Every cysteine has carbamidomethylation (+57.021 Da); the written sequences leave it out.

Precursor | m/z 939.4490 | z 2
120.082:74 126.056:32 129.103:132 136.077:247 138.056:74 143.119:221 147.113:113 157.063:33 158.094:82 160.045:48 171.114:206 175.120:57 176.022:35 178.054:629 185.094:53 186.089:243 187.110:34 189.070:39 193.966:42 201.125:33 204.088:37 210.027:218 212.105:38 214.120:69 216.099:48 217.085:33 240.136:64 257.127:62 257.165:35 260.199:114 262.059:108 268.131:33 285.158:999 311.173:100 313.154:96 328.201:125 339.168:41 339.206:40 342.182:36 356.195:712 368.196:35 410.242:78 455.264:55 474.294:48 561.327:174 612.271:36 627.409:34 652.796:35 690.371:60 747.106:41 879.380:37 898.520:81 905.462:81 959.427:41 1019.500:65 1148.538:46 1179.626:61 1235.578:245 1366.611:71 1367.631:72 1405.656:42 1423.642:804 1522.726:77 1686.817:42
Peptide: AVNAVGMSENSQESDVIK
Chance of being right: 99%
Modifications: none; Intensity explained: 64%; From protein: Myomesin-2 (MYOM2, P54296); Location: 686-703; Measured neutral mass: 1876.883 Da
Marked peaks: 285.158 is b3 | 1423.642 is y13 | 356.195 is b4 | 1235.578 is y11 | 186.089 is int(NA) | 143.119 is a2 | 171.114 is b2 | 561.327 is y5 | 129.103 is y1-H2O | 328.201 is a4 | 260.199 is y2 | 147.113 is y1 | 158.094 is int(NA-CO) | 905.462 is y8 | 1522.726 is y14 | 1366.611 is y12 | 214.120 is int(VN) | 1019.500 is y9 | 690.371 is y6 | 455.264 is b5 | 216.099 is int(SQ) | 474.294 is y4 | 1148.538 is y10 | 339.168 is b4-NH3 | 189.070 is int(GM) | 257.165 is a3 | 268.131 is b3-NH3 | 217.085 is int(SE)

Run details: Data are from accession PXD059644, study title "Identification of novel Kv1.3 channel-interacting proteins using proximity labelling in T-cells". Sample source (organism): Homo sapiens. Sample details: strain: Jurkat clone E6-1; material: cells; medium: RPMI-1640 with 10% FBS. The peptides result from digestion with trypsin. The mass spectrometer used for acquisition was Q Exactive. Where isotope peaks gave a fragment's charge, it was converted to its singly charged m/z.